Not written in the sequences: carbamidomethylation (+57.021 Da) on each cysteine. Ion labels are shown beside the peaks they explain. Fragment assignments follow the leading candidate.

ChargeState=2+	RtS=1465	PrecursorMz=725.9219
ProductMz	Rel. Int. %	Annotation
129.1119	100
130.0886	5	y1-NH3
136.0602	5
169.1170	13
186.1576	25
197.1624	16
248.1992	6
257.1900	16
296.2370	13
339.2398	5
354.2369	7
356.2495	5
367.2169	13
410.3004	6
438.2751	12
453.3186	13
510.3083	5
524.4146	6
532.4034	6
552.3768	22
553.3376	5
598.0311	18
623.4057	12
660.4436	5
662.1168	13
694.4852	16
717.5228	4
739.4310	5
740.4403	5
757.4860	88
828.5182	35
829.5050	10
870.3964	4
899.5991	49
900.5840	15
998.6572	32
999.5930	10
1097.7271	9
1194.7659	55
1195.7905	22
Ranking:
1. AGKPVVAAPGAGNLTK (tentative, 60%)
2. something else (tentative, 40%)
Precursor neutral mass: 1449.829 Da

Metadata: Experimental condition: run type: standard. Fragmentation was done with HCD. These are synthetic peptides, not a digest.